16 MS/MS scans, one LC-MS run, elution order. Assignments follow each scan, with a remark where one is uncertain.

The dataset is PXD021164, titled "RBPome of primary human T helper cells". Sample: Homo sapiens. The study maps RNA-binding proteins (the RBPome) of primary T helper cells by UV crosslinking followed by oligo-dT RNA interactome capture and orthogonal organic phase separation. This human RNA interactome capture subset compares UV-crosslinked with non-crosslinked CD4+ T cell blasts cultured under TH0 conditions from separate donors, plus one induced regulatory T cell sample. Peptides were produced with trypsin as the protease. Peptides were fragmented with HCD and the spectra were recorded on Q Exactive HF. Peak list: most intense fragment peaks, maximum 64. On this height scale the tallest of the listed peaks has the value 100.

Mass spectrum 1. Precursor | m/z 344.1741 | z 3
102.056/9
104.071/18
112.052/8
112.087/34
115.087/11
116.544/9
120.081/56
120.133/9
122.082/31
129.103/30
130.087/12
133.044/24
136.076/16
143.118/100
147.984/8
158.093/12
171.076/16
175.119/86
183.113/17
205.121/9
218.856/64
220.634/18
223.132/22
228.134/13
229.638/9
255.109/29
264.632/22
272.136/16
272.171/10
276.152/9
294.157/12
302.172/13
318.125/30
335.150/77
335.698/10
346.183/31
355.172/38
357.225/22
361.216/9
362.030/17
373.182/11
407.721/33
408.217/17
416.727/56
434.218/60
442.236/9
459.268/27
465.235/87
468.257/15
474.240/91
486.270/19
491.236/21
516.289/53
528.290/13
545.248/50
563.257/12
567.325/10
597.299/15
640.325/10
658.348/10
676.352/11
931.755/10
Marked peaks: 175.12 y1 | 335.15 y2 | 434.22 y3 | 563.26 y4 | 676.35 y5 | 416.73 y6 2+ | 465.24 y7 2+ | 355.17 b3 | 468.26 b4 | 597.30 b5 | 158.09 y1-NH3 | 318.13 y2-NH3 | 545.25 y4-H2O | 407.72 y6-H2O 2+ | 408.22 y6-NH3 2+ | 171.08 a2 | 102.06 immonium E | 112.09 immonium R-NH3 | 133.04 immonium C(cam)
Possible identities:
1. TD[-18.0106]RLEVC[+57.0215]R 45%
2. TDRLE[-18.0106]VC[+57.0215]R 20%
3. T[-18.0106]DRLEVC[+57.0215]R 20%
Measured neutral mass: 1029.500 Da

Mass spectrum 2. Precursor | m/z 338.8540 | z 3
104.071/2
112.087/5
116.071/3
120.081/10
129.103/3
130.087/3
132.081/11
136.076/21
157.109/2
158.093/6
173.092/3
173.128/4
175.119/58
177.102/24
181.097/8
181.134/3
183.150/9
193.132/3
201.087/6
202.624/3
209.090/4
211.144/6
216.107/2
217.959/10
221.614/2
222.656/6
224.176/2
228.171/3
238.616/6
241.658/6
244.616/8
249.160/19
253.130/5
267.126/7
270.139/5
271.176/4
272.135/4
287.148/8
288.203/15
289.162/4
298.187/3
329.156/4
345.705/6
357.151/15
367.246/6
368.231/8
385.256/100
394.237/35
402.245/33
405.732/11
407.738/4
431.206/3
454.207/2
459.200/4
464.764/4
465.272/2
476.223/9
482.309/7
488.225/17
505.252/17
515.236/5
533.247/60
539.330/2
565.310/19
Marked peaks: 175.12 y1 | 288.20 y2 | 385.26 y3 | 193.13 y3 2+ | 482.31 y4 | 241.66 y4 2+ | 539.33 y5 | 405.73 y7 2+ | 476.22 b3 | 238.62 b3 2+ | 533.25 b4 | 267.13 b4 2+ | 157.11 y1-H2O | 158.09 y1-NH3 | 271.18 y2-NH3 | 367.25 y3-H2O | 368.23 y3-NH3 | 459.20 b3-NH3 | 515.24 b4-H2O | 177.10 a1 | 505.25 a4 | 183.15 int. PL-CO | 211.14 int. PL | 272.14 int. RD | 329.16 int. RDG | 112.09 immonium R-NH3 | 120.08 immonium F
Possible identities:
1. [+57.0215]-FRDGPPLR 90%
Modified residues: carbamidomethylation on the N-terminus | Measured neutral mass: 1013.540 Da

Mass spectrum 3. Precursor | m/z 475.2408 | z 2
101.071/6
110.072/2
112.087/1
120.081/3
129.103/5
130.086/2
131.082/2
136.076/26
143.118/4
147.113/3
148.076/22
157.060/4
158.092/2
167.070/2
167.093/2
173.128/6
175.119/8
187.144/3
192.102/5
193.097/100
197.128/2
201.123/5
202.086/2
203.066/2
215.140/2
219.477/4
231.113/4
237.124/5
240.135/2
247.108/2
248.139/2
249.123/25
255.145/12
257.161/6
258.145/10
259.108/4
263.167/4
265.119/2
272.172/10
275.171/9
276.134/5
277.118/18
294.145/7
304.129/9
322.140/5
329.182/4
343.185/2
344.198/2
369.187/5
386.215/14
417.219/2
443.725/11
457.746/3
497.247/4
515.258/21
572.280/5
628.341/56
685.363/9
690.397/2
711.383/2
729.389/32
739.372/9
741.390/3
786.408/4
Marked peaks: 175.12 y1 | 272.17 y2 | 386.22 y3 | 515.26 y4 | 628.34 y5 | 729.39 y6 | 322.14 b2 | 158.09 y1-NH3 | 255.15 y2-NH3 | 369.19 y3-NH3 | 497.25 y4-H2O | 711.38 y6-H2O | 304.13 b2-H2O | 193.10 a1 | 294.15 a2 | 187.14 int. TI-CO | 197.13 int. TI-H2O | 215.14 int. TI | 112.09 immonium R-NH3 | 136.08 immonium Y
Possible identities:
1. [+57.0215]-YTIENPR 75%
Measured neutral mass: 948.467 Da

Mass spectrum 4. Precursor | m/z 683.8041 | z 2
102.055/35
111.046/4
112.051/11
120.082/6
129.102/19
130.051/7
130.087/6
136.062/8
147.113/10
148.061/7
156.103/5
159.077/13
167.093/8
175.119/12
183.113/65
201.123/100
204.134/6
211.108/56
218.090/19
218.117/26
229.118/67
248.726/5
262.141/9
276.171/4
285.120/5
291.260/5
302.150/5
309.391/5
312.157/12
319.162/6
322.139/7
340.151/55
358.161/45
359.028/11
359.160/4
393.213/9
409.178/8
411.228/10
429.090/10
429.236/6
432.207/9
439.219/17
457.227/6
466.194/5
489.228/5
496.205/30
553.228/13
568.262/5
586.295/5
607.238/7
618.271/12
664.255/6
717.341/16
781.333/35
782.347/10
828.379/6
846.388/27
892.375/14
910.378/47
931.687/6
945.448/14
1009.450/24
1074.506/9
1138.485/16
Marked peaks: 147.11 y1 | 319.16 y2 | 466.19 y3 | 553.23 y4 | 781.33 y6 | 910.38 y7 | 1009.45 y8 | 1138.49 y9 | 229.12 b2 | 358.16 b3 | 457.23 b4 | 129.10 y1-H2O | 130.09 y1-NH3 | 489.23 y4-CH4SO | 618.27 y5-CH4SO | 664.26 y5-H2O | 717.34 y6-CH4SO | 846.39 y7-CH4SO | 892.38 y7-H2O | 945.45 y8-CH4SO | 211.11 b2-H2O | 340.15 b3-H2O | 439.22 b4-H2O | 568.26 b5-H2O | 102.06 a1 | 201.12 a2 | 429.24 a4
Possible identities:
1. EVEVEVESM[+15.9949]D[+57.0215]K 50%
2. EVEVEVE[+57.0215]SM[+15.9949]DK 25%
Measured neutral mass: 1365.594 Da

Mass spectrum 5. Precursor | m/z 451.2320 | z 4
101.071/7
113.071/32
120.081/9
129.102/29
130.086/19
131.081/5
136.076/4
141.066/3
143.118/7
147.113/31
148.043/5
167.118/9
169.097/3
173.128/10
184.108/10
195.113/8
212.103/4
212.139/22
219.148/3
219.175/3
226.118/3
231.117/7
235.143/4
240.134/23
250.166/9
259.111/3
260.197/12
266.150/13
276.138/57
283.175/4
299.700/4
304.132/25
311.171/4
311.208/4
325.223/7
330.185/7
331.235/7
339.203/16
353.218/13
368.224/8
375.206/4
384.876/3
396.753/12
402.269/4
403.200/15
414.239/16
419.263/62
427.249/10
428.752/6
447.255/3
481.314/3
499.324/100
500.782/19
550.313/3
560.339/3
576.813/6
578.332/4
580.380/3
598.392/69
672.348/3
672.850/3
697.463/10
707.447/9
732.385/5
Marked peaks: 147.11 y1 | 260.20 y2 | 331.24 y3 | 560.34 y5 | 427.25 y7 2+ | 500.78 y8 2+ | 550.31 y9 2+ | 672.35 y11 2+ | 129.10 y1-H2O | 130.09 y1-NH3 | 101.07 immonium Q | 120.08 immonium F | 672.85 y11 2+ isotope
Possible identities:
1. NDTKEDVFVH[+57.0215]QTAIK 40%
Measured neutral mass: 1800.899 Da

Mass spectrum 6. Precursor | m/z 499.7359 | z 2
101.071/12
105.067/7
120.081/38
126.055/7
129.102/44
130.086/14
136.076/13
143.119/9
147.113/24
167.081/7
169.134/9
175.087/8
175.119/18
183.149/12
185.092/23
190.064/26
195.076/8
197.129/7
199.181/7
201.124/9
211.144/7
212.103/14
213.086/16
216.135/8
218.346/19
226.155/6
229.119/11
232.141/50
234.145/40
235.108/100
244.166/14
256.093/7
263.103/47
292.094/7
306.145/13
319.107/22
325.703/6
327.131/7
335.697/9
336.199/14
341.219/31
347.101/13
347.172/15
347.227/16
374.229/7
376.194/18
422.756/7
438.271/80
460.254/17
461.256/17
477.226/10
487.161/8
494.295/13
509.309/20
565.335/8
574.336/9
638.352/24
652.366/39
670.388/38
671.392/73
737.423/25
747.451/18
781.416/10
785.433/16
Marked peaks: 147.11 y1 | 234.15 y2 | 347.23 y3 | 494.30 y4 | 565.34 y5 | 652.37 y6 | 781.42 y7 | 347.10 b2 | 129.10 y1-H2O | 130.09 y1-NH3 | 216.14 y2-H2O | 487.16 b4-H2O | 190.06 a1 | 319.11 a2 | 306.15 int. SAF | 120.08 immonium F
Possible identities:
1. [+57.0215]-C[+57.0215]ESAFLSK 75%
2. C[+57.0215]E[+57.0215]SAFLSK 15%
Measured neutral mass: 997.457 Da

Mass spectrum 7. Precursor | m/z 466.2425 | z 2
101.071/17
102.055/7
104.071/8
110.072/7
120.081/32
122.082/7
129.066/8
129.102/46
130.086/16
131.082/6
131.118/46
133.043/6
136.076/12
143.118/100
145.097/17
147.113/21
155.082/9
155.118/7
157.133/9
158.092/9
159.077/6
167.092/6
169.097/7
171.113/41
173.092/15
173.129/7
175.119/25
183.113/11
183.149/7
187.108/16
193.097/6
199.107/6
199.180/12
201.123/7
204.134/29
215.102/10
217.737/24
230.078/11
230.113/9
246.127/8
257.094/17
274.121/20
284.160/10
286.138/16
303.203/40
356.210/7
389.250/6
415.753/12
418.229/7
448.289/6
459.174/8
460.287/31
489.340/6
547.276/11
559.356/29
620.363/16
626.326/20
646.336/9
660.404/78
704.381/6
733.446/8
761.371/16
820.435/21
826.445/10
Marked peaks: -
Possible identities: unidentified
Measured neutral mass: 930.470 Da

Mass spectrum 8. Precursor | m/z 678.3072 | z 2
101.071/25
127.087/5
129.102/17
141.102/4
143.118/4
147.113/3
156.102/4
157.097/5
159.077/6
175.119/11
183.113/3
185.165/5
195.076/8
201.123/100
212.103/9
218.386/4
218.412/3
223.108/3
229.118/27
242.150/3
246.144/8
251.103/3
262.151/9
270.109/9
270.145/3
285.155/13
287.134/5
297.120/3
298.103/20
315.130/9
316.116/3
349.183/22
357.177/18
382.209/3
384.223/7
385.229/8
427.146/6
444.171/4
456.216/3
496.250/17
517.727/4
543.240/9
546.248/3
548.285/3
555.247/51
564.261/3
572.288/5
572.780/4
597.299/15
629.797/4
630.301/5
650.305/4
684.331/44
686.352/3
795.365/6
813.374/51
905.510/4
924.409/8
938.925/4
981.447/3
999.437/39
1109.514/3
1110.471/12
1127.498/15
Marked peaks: 175.12 y1 | 262.15 y2 | 349.18 y3 | 496.25 y4 | 597.30 y5 | 684.33 y6 | 813.37 y7 | 999.44 y8 | 1127.50 y9 | 229.12 b2 | 357.18 b3 | 543.24 b4 | 795.37 y7-H2O | 1110.47 y9-NH3 | 555.25 y9-H2O 2+ | 201.12 a2 | 242.15 int. IQ | 287.13 int. QE[+57.0215]-CO | 297.12 int. QE[+57.0215]-H2O | 298.10 int. E[+57.0215]E-H2O | 315.13 int. QE[+57.0215] | 316.12 int. E[+57.0215]E | 444.17 int. QE[+57.0215]E | 101.07 immonium Q
Possible identities:
1. DIQE[+57.0215]ESTFSSR 90%
Modified residues: carbamidomethylation on E4 | Measured neutral mass: 1354.600 Da

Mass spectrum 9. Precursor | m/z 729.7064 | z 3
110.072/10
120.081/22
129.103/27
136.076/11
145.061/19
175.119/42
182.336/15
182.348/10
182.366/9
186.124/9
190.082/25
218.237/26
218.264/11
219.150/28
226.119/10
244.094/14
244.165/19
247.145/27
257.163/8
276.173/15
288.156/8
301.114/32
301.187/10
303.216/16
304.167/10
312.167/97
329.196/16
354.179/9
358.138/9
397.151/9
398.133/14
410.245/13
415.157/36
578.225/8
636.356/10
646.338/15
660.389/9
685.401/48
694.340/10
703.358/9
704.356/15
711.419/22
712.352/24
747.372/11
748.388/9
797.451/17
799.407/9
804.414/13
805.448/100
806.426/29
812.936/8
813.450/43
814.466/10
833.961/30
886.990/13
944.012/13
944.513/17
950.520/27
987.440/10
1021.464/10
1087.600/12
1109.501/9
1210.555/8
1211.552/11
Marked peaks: 175.12 y1 | 303.22 y2 | 813.45 y7 | 950.52 y8 | 636.36 y11 2+ | 805.45 y15 2+ | 886.99 y16 2+ | 944.01 y17 2+ | 301.11 b2 | 415.16 b3 | 578.23 b4 | 987.44 b9 | 397.15 b3-H2O | 398.13 b3-NH3 | 145.06 a1 | 226.12 int. PGA | 110.07 immonium H | 136.08 immonium Y | 944.51 y17 2+ isotope
Possible identities:
1. D[+57.0215]QNYPGAIAIHHPNVAEKR 45%
2. [+57.0215]-DQNYPGAIAIHHPNVAEKR 25%
Measured neutral mass: 2186.097 Da

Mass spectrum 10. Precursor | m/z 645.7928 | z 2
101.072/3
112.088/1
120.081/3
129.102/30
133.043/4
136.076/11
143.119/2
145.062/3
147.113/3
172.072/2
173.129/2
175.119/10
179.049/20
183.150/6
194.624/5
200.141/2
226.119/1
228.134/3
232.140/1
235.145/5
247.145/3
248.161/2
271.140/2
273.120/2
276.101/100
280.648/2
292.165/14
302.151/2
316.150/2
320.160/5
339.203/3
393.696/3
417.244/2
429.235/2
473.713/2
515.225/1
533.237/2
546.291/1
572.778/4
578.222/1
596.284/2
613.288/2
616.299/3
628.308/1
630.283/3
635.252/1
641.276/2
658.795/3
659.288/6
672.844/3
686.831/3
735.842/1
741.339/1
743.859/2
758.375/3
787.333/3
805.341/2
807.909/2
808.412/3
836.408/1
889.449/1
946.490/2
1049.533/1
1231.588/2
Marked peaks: 179.05 y1 | 276.10 y2 | 145.06 b2 | 273.12 b3 | 578.22 b6 | 805.34 b8 | 659.29 b7-H2O | 787.33 b8-H2O | 200.14 int. VQ-CO | 226.12 int. QP | 228.13 int. VQ | 339.20 int. QPI | 101.07 immonium Q | 133.04 immonium C(cam)
Possible identities:
1. GSQM[+15.9949]GTVQPIPC[+57.0215] 99%
Modified residues: oxidation on M4 and carbamidomethylation on C12 | Measured neutral mass: 1289.571 Da

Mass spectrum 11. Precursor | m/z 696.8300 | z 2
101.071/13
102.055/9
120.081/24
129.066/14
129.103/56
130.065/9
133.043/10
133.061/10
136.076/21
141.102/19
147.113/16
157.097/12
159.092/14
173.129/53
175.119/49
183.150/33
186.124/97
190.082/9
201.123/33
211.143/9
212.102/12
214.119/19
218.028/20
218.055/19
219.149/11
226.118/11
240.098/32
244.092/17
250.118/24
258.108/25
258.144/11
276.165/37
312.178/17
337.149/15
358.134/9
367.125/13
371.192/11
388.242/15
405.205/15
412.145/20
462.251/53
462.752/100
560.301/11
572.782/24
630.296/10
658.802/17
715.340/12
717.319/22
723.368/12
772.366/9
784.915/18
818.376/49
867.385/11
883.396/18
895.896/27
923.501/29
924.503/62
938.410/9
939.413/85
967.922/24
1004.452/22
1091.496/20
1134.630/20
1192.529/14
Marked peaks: 175.12 y1 | 717.32 y6 | 818.38 y7 | 1004.45 y8 | 1091.50 y9 | 1192.53 y10 | 201.12 b2 | 371.19 b4-H2O | 772.37 b7-H2O | 173.13 a2 | 101.07 immonium Q | 159.09 immonium W
Possible identities:
1. SLTSWTND[+57.0215]QGAR 70%
Measured neutral mass: 1391.645 Da

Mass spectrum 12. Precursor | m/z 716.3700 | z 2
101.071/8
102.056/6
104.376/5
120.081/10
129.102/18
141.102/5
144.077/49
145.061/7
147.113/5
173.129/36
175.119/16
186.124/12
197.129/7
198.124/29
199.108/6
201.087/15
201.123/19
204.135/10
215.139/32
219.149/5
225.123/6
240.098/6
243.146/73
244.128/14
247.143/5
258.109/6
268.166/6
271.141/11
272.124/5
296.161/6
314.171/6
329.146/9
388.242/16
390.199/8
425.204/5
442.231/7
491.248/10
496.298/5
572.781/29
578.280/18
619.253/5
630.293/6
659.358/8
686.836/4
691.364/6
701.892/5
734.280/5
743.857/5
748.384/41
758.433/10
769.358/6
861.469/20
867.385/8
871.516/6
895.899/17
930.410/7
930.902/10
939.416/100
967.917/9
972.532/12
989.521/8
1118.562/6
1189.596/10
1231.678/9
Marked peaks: 147.11 y1 | 390.20 y3 | 491.25 y4 | 578.28 y5 | 691.36 y6 | 748.38 y7 | 861.47 y8 | 989.52 y9 | 1118.56 y10 | 1189.60 y11 | 314.17 b3 | 129.10 y1-H2O | 225.12 b2-H2O | 296.16 b3-H2O | 425.20 b4-H2O | 102.06 a1 | 215.14 a2 | 329.15 int. AEQ | 442.23 int. LAEQ | 101.07 immonium Q
Possible identities:
1. ELAEQLGLSTGE[+57.0215]K 70%
Measured neutral mass: 1430.725 Da

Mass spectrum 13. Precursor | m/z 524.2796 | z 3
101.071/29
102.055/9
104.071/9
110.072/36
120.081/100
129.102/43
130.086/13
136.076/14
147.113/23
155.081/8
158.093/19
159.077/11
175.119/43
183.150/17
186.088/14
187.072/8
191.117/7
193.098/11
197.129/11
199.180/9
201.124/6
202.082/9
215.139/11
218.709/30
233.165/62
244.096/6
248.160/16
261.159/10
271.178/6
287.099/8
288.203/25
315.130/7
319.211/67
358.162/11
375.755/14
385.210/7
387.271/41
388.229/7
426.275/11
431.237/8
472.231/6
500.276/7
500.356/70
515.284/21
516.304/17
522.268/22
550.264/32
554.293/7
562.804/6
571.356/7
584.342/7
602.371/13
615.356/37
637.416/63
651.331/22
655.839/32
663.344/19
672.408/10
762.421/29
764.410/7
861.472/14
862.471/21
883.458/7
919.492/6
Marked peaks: 147.11 y1 | 248.16 y2 | 883.46 y7 | 562.80 y9 2+ | 655.84 y11 2+ | 261.16 b2 | 129.10 y1-H2O | 130.09 y1-NH3 | 554.29 y9-NH3 2+ | 233.17 a2 | 315.13 int. ADQ | 101.07 immonium Q | 110.07 immonium H | 120.08 immonium F
Possible identities:
1. FIADQLDH[+57.0215]LNVTK 30%
2. FIADQLD[+57.0215]HLNVTK 10%
Measured neutral mass: 1569.817 Da

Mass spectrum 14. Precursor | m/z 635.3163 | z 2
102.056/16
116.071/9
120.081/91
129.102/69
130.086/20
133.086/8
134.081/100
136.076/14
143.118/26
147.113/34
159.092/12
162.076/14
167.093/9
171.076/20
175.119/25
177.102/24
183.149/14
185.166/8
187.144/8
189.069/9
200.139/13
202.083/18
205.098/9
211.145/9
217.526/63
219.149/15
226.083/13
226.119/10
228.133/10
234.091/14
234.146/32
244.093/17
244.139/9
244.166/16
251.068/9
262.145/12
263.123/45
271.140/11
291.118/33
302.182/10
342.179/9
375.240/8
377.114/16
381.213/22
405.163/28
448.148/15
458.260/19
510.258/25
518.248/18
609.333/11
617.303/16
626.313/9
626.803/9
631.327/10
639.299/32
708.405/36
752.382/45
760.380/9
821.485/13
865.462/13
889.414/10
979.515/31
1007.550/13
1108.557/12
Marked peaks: 175.12 y1 | 375.24 y3 | 609.33 y5 | 708.41 y6 | 821.49 y7 | 1007.55 y9 | 377.11 b3 | 448.15 b4 | 244.14 y2-H2O | 234.09 a2 | 626.31 parent-NH3 2+ | 120.08 immonium F
Possible identities:
1. C[+57.0215]TDAIVSFISR as its M+1 isotope 80%
Measured neutral mass: 1268.618 Da (M+1 peak)

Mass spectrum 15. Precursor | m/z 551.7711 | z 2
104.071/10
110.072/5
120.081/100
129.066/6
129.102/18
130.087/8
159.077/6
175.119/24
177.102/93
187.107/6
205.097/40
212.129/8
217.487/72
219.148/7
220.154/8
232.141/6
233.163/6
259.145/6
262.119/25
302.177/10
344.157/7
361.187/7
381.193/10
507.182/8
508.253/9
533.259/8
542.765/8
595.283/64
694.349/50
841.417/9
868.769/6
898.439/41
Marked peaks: 175.12 y1 | 361.19 y2 | 694.35 y5 | 841.42 y6 | 898.44 y7 | 205.10 b2 | 262.12 b3 | 508.25 b5 | 595.28 b6 | 344.16 y2-NH3 | 177.10 a2 | 542.77 parent-H2O 2+ | 187.11 int. VS | 120.08 immonium F
Possible identities:
1. GFGFVSFE[+57.0215]R 75%
Measured neutral mass: 1101.528 Da

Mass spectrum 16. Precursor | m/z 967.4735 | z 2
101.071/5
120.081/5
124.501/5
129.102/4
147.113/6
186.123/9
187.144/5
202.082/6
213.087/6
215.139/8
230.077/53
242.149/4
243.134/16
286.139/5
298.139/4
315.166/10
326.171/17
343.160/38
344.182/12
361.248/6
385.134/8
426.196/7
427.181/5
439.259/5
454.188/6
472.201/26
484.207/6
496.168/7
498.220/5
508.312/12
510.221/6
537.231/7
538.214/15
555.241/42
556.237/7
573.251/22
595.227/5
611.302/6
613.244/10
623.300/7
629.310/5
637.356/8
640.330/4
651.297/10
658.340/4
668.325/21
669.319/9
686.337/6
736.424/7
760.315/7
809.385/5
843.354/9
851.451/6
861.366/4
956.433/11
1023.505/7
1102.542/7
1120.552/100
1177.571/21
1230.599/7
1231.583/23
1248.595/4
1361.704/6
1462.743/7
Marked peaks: 147.11 y1 | 361.25 y3 | 508.31 y4 | 637.36 y5 | 736.42 y6 | 851.45 y7 | 1023.51 y9 | 1120.55 y10 | 1248.60 y11 | 1361.70 y12 | 1462.74 y13 | 230.08 b2 | 343.16 b3 | 472.20 b4 | 573.25 b5 | 686.34 b6 | 129.10 y1-H2O | 1102.54 y10-H2O | 1230.60 y11-H2O | 1231.58 y11-NH3 | 454.19 b4-H2O | 555.24 b5-H2O | 668.33 b6-H2O | 202.08 a2 | 315.17 a3 | 658.34 a6 | 187.14 int. TL-CO | 215.14 int. TL | 242.15 int. LQ | 243.13 int. LE | 326.17 int. LET-H2O | 344.18 int. LET | 385.13 int. PGDD | 484.21 int. PGDDV | 613.24 int. PGDDVE | 101.07 immonium Q | 120.08 immonium F
Possible identities:
1. [+57.0215]-GDLETLQPGDDVEFTIK 70%
2. GD[+57.0215]LETLQPGDDVEFTIK 5%
Measured neutral mass: 1932.932 Da